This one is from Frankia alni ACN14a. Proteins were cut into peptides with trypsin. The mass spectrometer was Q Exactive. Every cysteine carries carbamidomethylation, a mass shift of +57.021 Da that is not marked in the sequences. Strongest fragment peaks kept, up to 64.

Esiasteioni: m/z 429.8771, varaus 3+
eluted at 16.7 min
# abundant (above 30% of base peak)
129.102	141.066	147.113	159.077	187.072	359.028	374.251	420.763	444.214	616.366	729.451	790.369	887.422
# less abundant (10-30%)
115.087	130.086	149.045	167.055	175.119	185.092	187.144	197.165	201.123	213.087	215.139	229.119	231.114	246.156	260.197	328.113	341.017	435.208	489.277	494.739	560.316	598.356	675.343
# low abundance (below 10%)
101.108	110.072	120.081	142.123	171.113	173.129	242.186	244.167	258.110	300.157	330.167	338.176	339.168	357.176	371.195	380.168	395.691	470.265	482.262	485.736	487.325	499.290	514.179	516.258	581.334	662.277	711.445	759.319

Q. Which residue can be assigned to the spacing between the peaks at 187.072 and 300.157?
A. It works out to 113.085, which fits leucine or isoleucine (L/I) (residue mass 113.084).

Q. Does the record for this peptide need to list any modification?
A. Modifications to report: none.

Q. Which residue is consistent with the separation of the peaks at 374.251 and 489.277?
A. The observed gap, 115.026, agrees with the residue mass of aspartate (D), 115.027.

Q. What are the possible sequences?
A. ADLTPDDADARK
Assignment confidence: 99%

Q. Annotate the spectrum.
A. immonium K = 101.108, y1-H2O = 129.102, y1-NH3 = 130.086, y1 = 147.113, a2 = 159.077, b2 = 187.072, internal ADA = 258.110, b3 = 300.157, internal PDD = 328.113, internal DLT = 330.167, y6(2+) = 338.176, y3 = 374.251, y7(2+) = 395.691, y8-H2O(2+) = 435.208, y8(2+) = 444.214, y9-H2O(2+) = 485.736, y4 = 489.277, y9(2+) = 494.739, internal PDDAD = 514.179, y5 = 560.316, y6 = 675.343, y7 = 790.369, y8 = 887.422
Another precursor seems to contribute: KIEQVLK (2+), giving b2 = 242.186, y2 = 260.197, y4 = 487.325, b4 = 499.290, b5 = 598.356, y5 = 616.366, b6 = 711.445, y6 = 729.451